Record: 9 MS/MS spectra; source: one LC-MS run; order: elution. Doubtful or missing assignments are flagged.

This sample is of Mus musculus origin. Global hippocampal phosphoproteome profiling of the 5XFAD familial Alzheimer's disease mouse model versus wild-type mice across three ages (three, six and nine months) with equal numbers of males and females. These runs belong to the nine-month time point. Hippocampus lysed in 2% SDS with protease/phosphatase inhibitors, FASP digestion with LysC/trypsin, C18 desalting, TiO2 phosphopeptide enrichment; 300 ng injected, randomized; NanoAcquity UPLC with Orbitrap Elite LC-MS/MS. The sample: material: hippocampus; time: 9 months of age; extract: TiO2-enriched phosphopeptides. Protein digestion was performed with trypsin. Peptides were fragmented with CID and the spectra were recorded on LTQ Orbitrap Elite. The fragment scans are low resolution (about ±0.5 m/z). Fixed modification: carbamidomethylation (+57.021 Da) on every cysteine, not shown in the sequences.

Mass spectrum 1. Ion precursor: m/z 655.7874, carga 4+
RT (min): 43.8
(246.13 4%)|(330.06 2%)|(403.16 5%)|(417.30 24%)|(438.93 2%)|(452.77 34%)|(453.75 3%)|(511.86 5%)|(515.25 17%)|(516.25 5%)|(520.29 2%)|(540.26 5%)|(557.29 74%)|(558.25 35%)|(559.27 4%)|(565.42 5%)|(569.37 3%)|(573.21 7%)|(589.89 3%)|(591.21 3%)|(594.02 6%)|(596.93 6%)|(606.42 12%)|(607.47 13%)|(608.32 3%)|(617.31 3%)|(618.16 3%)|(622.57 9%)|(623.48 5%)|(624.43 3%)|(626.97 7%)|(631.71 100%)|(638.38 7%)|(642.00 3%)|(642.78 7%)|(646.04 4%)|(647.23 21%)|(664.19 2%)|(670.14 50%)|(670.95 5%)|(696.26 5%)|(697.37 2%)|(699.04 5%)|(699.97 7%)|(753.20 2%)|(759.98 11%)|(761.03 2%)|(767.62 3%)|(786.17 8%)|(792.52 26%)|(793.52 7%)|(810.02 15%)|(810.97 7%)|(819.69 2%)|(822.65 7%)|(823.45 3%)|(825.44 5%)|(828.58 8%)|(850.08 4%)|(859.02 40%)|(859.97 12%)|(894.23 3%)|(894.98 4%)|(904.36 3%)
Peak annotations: y2 (246.13) | y5 (515.25) | y16^2+ (859.02) | b6 (696.26) | b7^2+ (417.30) | b8 (904.36) | b8^2+ (452.77) | b18^3+ (647.23) | b22^3+ (792.52) | y16-H3PO4^2+ (810.02) | b19-H3PO4^3+ (670.14) | b22-H3PO4^3+ (759.98) | parent-H3PO4^4+ (631.71) | y5 isotope (516.25) | b6 isotope (697.37)
Call: HQEETAHAPGQPLHCSTGS[+79.9663]PGDVK (75%); or HQEETAHAPGQPLHCS[+79.9663]TGSPGDVK (15%); or HQEETAHAPGQPLHCST[+79.9663]GSPGDVK (5%)
These differ only in where the modification sits.

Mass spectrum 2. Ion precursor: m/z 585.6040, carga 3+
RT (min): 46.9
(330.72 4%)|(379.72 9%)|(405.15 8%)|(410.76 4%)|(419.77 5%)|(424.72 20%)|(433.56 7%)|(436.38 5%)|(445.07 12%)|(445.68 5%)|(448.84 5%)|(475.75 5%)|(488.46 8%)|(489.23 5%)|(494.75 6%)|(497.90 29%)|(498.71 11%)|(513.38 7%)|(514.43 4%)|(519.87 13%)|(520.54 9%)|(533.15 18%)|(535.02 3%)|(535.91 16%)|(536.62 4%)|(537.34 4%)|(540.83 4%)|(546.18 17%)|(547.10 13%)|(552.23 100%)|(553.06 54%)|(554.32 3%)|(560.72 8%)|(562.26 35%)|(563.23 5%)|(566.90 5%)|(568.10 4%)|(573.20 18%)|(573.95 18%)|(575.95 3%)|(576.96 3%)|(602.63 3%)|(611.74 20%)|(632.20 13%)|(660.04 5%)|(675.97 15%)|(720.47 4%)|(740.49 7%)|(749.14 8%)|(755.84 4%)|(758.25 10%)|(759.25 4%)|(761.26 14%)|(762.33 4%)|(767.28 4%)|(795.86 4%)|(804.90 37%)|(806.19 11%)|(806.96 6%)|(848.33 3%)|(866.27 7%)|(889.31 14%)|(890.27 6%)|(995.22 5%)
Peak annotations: y3 (405.15) | y4 (533.15) | y5 (632.20) | y6 (761.26) | y7 (889.31) | y7^2+ (445.07) | y8^2+ (494.75) | y10^2+ (566.90) | b7 (767.28) | b8 (866.27) | b8^2+ (433.56) | b9^2+ (497.90) | b10^2+ (562.26) | b11^2+ (611.74) | b12^2+ (675.97) | b14^2+ (804.90) | b8-H2O^2+ (424.72) | b9-H3PO4^2+ (448.84) | b10-H3PO4^2+ (513.38) | b14-H3PO4^2+ (755.84) | y6 isotope (762.33) | y7 isotope (890.27)
Call: RGT[+79.9663]VEGSVQEVQEEK (80%); or RGTVEGS[+79.9663]VQEVQEEK (20%)
These differ only in where the modification sits.

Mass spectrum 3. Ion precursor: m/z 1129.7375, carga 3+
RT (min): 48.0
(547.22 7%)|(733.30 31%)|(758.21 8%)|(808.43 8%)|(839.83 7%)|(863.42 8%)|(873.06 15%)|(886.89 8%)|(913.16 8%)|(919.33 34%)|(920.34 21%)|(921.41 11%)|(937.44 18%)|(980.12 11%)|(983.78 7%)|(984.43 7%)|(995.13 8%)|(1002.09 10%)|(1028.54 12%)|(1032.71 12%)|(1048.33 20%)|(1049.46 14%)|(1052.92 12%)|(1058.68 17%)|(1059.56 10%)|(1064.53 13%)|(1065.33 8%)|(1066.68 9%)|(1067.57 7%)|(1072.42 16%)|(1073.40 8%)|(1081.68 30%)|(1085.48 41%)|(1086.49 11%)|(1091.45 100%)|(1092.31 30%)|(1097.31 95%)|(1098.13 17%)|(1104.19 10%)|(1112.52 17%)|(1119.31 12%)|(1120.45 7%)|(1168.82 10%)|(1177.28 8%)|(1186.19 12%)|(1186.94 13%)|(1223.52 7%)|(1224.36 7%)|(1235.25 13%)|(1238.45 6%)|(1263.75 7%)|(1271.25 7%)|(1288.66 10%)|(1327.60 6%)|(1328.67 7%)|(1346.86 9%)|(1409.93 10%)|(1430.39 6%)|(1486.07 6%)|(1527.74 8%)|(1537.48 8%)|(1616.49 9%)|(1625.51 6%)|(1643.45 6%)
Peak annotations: y5 (547.22) | y7 (733.30) | y9 (919.33) | y10 (1048.33) | y11 (1119.31) | y15^2+ (808.43) | y16^2+ (873.06) | y17^2+ (937.44) | y18^2+ (1002.09) | y19^2+ (1066.68) | y22^2+ (1223.52) | y25^2+ (1409.93) | b14 (1643.45) | b15^2+ (886.89) | b17^2+ (980.12) | b21^2+ (1235.25) | y20-H3PO4^2+ (1081.68) | b11-H2O (1238.45) | b14-H2O (1625.51) | b21-H3PO4^2+ or y21-H2O^2+ (1186.19) | parent-H3PO4^3+ (1097.31) | y9 isotope (920.34) | y10 isotope (1049.46) | y11 isotope (1120.45)
Call: EGS[+79.9663]SEKDEGEQEEEEGET[+79.9663]EAEGEGEEAEAK (50%); or EGSS[+79.9663]EKDEGEQEEEEGET[+79.9663]EAEGEGEEAEAK (45%)
These differ only in where the modification sits.

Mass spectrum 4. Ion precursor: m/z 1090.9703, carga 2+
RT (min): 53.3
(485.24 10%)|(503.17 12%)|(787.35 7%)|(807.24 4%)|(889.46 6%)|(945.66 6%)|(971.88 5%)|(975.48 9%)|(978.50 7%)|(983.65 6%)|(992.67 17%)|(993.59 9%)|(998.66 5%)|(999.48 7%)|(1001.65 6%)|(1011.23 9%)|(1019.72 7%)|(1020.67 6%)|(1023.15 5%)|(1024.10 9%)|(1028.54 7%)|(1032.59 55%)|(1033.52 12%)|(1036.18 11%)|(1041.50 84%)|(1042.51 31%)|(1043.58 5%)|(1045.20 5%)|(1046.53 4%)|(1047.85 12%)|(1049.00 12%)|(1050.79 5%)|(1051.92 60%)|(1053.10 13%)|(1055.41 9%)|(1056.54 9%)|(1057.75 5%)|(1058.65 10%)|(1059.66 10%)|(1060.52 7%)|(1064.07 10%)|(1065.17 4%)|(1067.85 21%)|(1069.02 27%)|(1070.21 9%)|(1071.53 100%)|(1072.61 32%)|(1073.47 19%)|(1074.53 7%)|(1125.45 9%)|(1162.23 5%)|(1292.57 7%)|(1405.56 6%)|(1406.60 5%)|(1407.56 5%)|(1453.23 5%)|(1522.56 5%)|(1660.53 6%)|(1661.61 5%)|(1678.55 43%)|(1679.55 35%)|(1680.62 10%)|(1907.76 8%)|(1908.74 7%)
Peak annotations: y7 (787.35) | y9 (1028.54) | y10 (1125.45) | y11 (1292.57) | y15 (1678.55) | b5 (503.17) | b9 (889.46) | b10 (1056.54) | b14 (1522.56) | b17 (1907.76) | y15-H2O (1660.53) | b5-H2O (485.24) | b11-H3PO4 (1055.41) | parent-H3PO4^2+ (1041.50) | y15 isotope (1679.55)
Call: SSQSLPSDSS[+79.9663]PQLQQEQPTG (90%)
Mods: phosphorylation on S10 | Bonds covered: 7 of 19

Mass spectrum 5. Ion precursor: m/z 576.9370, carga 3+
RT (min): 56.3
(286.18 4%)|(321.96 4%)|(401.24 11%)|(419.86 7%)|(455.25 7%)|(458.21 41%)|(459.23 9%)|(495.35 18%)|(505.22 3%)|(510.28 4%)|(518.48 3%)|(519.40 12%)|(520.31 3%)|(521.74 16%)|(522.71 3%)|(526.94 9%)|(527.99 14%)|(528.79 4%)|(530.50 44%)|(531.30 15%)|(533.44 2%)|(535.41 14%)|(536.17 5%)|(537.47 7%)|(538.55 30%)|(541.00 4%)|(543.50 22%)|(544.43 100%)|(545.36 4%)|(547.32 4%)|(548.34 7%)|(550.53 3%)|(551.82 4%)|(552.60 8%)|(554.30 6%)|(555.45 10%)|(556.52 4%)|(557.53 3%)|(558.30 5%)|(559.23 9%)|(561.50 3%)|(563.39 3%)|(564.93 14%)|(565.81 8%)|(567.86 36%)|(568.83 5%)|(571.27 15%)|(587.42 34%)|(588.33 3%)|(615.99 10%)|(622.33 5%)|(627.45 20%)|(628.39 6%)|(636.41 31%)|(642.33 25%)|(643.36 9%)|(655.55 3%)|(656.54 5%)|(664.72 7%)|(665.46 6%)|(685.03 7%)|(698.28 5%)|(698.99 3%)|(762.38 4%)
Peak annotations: y3 (401.24) | y4 (458.21) | y5 (571.27) | y6 (642.33) | b11^2+ (636.41) | b9-H2O^2+ (535.41) | b11-H3PO4^2+ (587.42) | b11-H2O^2+ (627.45) | b12-H3PO4^2+ (615.99) | parent-H3PO4^3+ (544.43) | y4 isotope (459.23) | y6 isotope (643.36)
Call: QEHLTDS[+79.9663]PVALGPER (80%); or QEHLT[+79.9663]DSPVALGPER (10%)
These differ only in where the modification sits.

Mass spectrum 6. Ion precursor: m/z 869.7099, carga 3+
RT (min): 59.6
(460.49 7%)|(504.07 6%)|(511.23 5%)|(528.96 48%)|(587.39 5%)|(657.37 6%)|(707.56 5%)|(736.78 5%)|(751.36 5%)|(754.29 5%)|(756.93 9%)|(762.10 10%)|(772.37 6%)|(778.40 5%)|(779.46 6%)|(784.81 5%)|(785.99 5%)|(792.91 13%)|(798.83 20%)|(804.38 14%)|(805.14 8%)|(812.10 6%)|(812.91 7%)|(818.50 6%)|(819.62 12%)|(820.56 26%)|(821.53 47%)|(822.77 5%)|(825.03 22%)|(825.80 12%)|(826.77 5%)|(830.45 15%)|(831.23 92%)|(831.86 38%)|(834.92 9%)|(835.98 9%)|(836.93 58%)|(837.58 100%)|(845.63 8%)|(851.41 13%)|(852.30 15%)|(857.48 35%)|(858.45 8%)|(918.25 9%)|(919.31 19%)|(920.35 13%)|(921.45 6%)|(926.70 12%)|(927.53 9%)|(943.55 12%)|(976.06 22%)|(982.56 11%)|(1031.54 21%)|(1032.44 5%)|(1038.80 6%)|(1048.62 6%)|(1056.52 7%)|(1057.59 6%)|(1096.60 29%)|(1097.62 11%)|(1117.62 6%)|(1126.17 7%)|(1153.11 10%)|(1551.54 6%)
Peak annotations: y5 (587.39) | y7 (831.23) | y9 (1056.52) | y13^2+ (784.81) | y16^2+ (976.06) | y18^2+ (1096.60) | y19^2+ (1153.11) | y20^3+ (792.91) | y21^3+ (821.53) | b7 (657.37) | b15^2+ (825.03) | y14-H3PO4^2+ (779.46) | y16-H3PO4^2+ (926.70) | b6-H2O (511.23) | b6 or y9^2+ (528.96) | parent-H3PO4^3+ (836.93) | y9 isotope (1057.59)
Call: SGSALLQS[+79.9663]QSS[+79.9663]TEDPKDEPTELK (35%); or SGSALLQS[+79.9663]QSST[+79.9663]EDPKDEPTELK (20%); or SGSALLQSQS[+79.9663]S[+79.9663]TEDPKDEPTELK (10%); or SGSALLQSQS[+79.9663]ST[+79.9663]EDPKDEPTELK (10%)
These differ only in where the modification sits.

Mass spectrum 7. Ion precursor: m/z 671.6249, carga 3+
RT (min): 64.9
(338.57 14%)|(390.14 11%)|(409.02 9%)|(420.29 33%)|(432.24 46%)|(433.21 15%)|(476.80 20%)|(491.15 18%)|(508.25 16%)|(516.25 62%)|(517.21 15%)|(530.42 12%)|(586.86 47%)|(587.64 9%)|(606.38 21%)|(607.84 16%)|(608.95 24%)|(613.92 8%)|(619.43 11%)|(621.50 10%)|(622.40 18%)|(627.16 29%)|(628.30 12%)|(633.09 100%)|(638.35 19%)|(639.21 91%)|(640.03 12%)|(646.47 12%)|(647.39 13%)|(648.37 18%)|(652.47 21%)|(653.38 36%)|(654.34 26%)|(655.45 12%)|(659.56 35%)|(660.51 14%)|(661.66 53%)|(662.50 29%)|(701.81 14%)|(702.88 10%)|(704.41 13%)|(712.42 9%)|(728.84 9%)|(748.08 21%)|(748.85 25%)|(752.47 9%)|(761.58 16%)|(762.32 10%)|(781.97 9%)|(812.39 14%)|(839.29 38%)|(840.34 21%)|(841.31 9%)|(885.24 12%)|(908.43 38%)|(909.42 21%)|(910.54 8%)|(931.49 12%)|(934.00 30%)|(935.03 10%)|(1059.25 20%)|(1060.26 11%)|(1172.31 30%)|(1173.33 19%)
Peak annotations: y3 (390.14) | y4 (491.15) | y6 (647.39) | y7 (704.41) | y10^2+ (508.25) | y12^2+ (622.40) | y14^2+ (728.84) | b14^2+ (712.42) | b16^2+ (812.39) | b12-H3PO4^2+ (606.38) | parent-H3PO4^3+ (639.21)
Call: EPNSENVDIS[+79.9663]SGGGVTGWK (65%); or EPNSENVDISS[+79.9663]GGGVTGWK (30%)
These differ only in where the modification sits.

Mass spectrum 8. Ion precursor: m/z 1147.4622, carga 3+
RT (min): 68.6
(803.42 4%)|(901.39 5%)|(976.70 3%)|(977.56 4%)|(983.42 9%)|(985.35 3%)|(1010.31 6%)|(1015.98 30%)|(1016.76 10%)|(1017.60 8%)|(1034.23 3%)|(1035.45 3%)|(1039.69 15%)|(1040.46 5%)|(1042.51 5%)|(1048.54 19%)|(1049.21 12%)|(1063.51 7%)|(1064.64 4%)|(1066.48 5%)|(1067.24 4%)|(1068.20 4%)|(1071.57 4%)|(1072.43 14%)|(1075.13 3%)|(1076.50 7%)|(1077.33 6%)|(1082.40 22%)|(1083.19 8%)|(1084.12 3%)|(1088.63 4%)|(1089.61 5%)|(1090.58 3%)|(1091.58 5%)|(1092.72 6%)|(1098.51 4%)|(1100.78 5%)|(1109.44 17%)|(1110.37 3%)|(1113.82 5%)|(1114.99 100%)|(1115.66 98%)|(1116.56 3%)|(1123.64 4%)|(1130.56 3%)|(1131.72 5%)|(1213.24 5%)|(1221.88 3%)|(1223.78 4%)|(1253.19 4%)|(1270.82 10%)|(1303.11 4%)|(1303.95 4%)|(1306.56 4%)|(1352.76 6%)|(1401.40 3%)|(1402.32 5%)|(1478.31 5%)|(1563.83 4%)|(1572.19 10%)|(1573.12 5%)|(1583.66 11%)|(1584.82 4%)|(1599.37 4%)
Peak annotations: y8 (901.39) | y26^2+ (1572.19) | y26^3+ (1048.54) | y27^3+ (1072.43) | b18^2+ (1075.13) | b20^2+ (1213.24) | b21^2+ (1270.82) | y8-H3PO4 (803.42) | y22-H3PO4^2+ (1303.11) | y27-H3PO4^3+ (1039.69) | parent-H3PO4^3+ (1114.99)
Call: LLAPEDVKQS[+79.9663]PDEFCHSDFEDASQGS[+79.9663]DTR (40%); or LLAPEDVKQS[+79.9663]PDEFCHSDFEDAS[+79.9663]QGSDTR (25%); or LLAPEDVKQS[+79.9663]PDEFCHSDFEDASQGSDT[+79.9663]R (15%)
These differ only in where the modification sits.

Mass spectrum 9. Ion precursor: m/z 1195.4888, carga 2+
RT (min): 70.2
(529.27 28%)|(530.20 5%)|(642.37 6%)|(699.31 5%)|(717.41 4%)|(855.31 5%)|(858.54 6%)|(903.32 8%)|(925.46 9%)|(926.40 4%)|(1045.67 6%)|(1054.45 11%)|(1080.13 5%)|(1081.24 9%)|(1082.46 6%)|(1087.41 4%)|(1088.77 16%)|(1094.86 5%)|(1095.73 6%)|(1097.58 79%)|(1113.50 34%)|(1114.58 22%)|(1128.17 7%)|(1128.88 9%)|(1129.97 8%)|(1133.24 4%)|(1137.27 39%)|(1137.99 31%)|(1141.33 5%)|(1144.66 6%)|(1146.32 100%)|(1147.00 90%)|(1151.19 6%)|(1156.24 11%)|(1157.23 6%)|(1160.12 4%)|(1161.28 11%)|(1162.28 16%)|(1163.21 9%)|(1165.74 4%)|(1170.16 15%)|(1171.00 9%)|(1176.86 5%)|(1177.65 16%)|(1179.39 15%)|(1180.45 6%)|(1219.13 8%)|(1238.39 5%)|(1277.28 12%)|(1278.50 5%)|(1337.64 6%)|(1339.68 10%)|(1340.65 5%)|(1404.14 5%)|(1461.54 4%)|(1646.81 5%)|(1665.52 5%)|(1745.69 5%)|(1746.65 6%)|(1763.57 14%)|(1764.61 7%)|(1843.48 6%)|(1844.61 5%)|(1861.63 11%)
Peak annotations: y5 (529.27) | y6 (642.37) | y8 (858.54) | y11 (1113.50) | y13 (1339.68) | b8 (717.41) | b12 (1277.28) | b18 (1861.63) | y16-H3PO4 (1646.81) | y21-H3PO4^2+ (1045.67) | b8-H2O (699.31) | b12-H3PO4 (1179.39) | b18-H3PO4 (1763.57) | parent-H3PO4^2+ (1146.32) | y5 isotope (530.20) | y11 isotope (1114.58) | b12-H3PO4 isotope (1180.45) | y13 isotope (1340.65) | b18-H3PO4 isotope (1764.61)
Call: SDDGLSAAS[+79.9663]S[+79.9663]PEPGTSELPGDLK (55%); or S[+79.9663]DDGLSAASS[+79.9663]PEPGTSELPGDLK (20%); or SDDGLS[+79.9663]AASS[+79.9663]PEPGTSELPGDLK (5%); or S[+79.9663]DDGLSAAS[+79.9663]SPEPGTSELPGDLK (5%)
These differ only in where the modification sits.